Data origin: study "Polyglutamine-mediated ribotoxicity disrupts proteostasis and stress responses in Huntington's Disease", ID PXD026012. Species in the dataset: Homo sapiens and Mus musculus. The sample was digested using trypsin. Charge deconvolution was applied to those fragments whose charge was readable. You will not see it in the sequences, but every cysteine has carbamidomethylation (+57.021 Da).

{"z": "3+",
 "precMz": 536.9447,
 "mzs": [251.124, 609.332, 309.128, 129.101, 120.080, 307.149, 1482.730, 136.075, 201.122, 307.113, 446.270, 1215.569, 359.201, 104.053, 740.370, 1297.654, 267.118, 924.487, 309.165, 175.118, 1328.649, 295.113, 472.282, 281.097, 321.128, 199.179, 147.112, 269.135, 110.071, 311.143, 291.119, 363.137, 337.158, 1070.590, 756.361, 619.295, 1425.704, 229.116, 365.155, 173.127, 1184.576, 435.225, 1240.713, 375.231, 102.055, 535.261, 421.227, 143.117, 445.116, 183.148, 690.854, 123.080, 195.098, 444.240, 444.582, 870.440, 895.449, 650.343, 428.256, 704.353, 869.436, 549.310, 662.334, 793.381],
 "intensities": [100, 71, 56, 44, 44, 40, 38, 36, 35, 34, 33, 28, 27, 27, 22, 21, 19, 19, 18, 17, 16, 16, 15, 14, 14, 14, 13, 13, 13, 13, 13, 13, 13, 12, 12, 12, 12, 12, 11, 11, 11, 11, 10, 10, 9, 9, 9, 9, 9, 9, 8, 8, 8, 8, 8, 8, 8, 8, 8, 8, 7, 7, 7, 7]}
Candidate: LDHKFDLMYAK(+72.02)R (75%)
Peak identities: 104.053 Imm-M | 110.071 Imm-H | 120.080 Imm-F | 136.075 Imm-Y | 175.118 y1+ | 201.122 a2+ | 229.116 b2+ | 375.231 y2+ | 428.256 y3-H2O+ | 435.225 b7++ | 446.270 y3+ | 609.332 y4+ | 690.854 y10++ | 740.370 y5+ | 756.361 b6+ | 869.436 b7+ | 870.440 b7+ M+1